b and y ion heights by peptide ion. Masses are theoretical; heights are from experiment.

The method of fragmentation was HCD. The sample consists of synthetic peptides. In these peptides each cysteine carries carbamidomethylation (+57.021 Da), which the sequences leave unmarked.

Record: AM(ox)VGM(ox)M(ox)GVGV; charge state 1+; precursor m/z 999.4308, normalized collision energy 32
175.108=8% y2
219.080=61% b2
318.148=26% b3
331.198=7% y4
375.170=75% b4
478.233=56% y5
522.205=100% b5
625.268=35% y6
682.290=38% y7
726.262=54% b7
781.358=43% y8
825.330=51% b8
882.352=11% b9

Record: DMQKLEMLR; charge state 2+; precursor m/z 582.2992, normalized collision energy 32
175.119=30% y1
247.075=23% b2
288.203=7% y2
375.133=11% b3
395.236=11% y6^2
419.243=21% y3
459.265=11% y7^2
503.228=2% b4
524.786=26% y8^2
548.286=53% y4
616.312=8% b5
661.370=100% y5
745.355=5% b6
789.465=79% y6
917.524=36% y7

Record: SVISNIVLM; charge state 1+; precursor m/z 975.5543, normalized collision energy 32
187.108=35% b2
263.142=11% y2
300.192=55% b3
387.224=16% b4
501.267=44% b5
614.351=100% b6
713.419=11% b7

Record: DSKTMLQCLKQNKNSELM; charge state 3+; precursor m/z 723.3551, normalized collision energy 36
150.058=100% y1
203.066=15% b2
263.142=69% y2
331.161=22% b3
338.670=3% b6^2
402.700=9% b7^2
432.209=42% b4
482.715=5% b8^2
563.249=23% b5
667.334=4% b11^2
676.333=25% b6
682.837=3% y11^2
721.355=8% y6
724.355=18% b12^2
746.866=4% y12^2
788.403=12% b13^2
803.408=6% y13^2
804.392=12% b7
835.398=8% y7
868.928=5% y14^2
919.452=8% y15^2
953.461=5% b16^2
963.456=5% y8
964.423=8% b8
1077.507=5% b9
1091.551=7% y9
1204.635=3% y10
1205.602=3% b10

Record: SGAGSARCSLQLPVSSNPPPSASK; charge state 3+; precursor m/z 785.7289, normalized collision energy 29
145.061=4% b2
147.113=2% y1
216.098=3% b3
234.145=4% y2
273.119=1% b4
293.663=1% y6^2
305.182=2% y3
342.190=6% y7^2
360.151=1% b5
392.214=1% y4
417.680=2% b9^2
474.222=6% b10^2
486.243=2% y10^2
489.267=6% y5
535.777=1% y11^2
538.251=26% b11^2
584.304=20% y12^2
586.320=23% y6
594.793=12% b12^2
640.846=5% y13^2
643.320=5% b13^2
683.372=100% y7
692.854=2% b14^2
736.370=2% b15^2
747.320=2% b8
797.415=10% y8
834.352=6% b9
884.447=8% y9
885.434=4% b18^2
947.436=15% b10
971.479=22% y10
1061.521=1% b22^2
1070.544=6% y21^2
1070.548=6% y11
1075.495=27% b11
1167.600=36% y12
1188.579=46% b12
1280.684=2% y13
1384.700=2% b14
1672.807=1% b17

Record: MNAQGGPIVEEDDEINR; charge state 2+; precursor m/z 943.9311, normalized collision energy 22
175.119=13% y1
246.091=24% b2
289.162=25% y2
317.128=25% b3
402.246=12% y3
445.186=39% b4
502.208=19% b5
531.289=11% y4
559.229=20% b6
646.315=13% y5
664.820=9% y11^2
693.331=6% y12^2
721.842=6% y13^2
761.342=16% y6
769.366=26% b8
785.871=33% y14^2
821.389=66% y15^2
868.435=28% b9
878.411=8% y16^2
997.477=11% b10
1019.428=100% y8
1118.496=60% y9
1126.520=6% b11
1328.633=65% y11
1356.574=5% b13
1385.654=33% y12
1442.676=89% y13
1570.734=6% y14
1598.700=6% b15

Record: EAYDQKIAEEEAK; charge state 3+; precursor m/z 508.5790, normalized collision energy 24
147.113=4% y1
201.087=11% b2
218.150=15% y2
238.621=1% y4^2
303.142=1% y5^2
338.661=9% y6^2
347.193=4% y3
364.150=1% b3
395.203=4% y7^2
424.711=1% b7^2
459.251=21% y8^2
476.235=18% y4
479.177=1% b4
523.280=29% y9^2
580.793=100% y10^2
605.278=46% y5
607.236=1% b5
662.325=76% y11^2
676.315=85% y6
697.844=11% y12^2
735.331=1% b6
789.399=15% y7
848.415=1% b7
917.494=3% y8
919.452=1% b8
1177.537=1% b10

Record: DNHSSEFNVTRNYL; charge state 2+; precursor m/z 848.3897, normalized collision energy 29
230.077=5% b2
295.165=5% y2
367.136=94% b3
409.208=4% y3
454.168=47% b4
541.200=9% b5
565.309=18% y4
644.289=19% b11^2
666.357=45% y5
670.243=19% b6
701.311=35% b12^2
733.855=100% y12^2
765.425=15% y6
782.842=38% b13^2
790.876=30% y13^2
817.311=10% b7
879.468=40% y7
931.354=11% b8
1026.537=51% y8
1030.422=10% b9
1131.470=3% b10
1155.579=29% y9
1242.611=69% y10
1287.571=3% b11
1329.643=71% y11
1466.702=3% y12

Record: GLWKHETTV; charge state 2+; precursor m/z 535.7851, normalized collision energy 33
110.071=12% imm. H
118.086=39% y1
171.113=54% b2
219.134=100% y2
311.677=9% b5^2
320.182=7% y3
357.192=18% b3
376.198=33% b6^2
426.722=60% b7^2
450.732=68% y7^2
477.246=32% b8^2
507.274=13% y8^2
586.283=65% y5
622.346=12% b5
714.378=68% y6
751.389=47% b6
852.436=53% b7
900.457=83% y7
953.484=17% b8